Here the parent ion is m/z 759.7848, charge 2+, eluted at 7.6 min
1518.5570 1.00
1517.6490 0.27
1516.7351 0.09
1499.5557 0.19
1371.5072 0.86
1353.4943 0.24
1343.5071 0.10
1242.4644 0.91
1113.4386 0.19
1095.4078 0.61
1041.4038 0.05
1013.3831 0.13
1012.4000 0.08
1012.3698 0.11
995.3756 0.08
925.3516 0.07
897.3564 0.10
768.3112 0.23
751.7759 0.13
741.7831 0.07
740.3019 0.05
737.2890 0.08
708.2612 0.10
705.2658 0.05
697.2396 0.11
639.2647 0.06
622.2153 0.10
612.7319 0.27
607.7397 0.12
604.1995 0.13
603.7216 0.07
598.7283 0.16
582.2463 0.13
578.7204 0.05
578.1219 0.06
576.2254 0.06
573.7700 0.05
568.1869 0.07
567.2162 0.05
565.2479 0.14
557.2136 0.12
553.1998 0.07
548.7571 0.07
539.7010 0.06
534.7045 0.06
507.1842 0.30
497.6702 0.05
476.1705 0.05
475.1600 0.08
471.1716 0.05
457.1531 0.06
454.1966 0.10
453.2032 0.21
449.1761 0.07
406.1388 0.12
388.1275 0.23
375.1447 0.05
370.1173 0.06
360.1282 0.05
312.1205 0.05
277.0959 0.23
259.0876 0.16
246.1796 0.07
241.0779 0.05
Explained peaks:
* 259.0876 = y2-H2O+
* 277.0959 = y2+
* 388.1275 = y3-H2O+
* 406.1388 = y3+
* 449.1761 = b8++
* 453.2032 = b4+
* 475.1600 = int EEDT
* 507.1842 = y4+
* 557.2136 = b10++
* 582.2463 = b5+
* 604.1995 = y5-H2O+
* 612.7319 = b11-H2O++
* 622.2153 = y5+
* 639.2647 = b6+
* 768.3112 = b7+
* 897.3564 = b8+
* 1012.4000 = b9+
* 1095.4078 = b10-H2O+
* 1113.4386 = b10+
* 1242.4644 = b11+
* 1343.5071 = a12+
* 1353.4943 = b12-H2O+
* 1371.5072 = b12+
* 1518.5570 = precursor+
Call: SDIHEGEEDTEEE [almost certain]
Formula: C59H87N15O32
Calculated mass: 1517.5642 Da
Share of listed intensity explained: 66%
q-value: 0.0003
Neutral mass: 1517.555 Da
Order not shown by the fragments: S1-H4

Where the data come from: The peptides result from digestion with trypsin.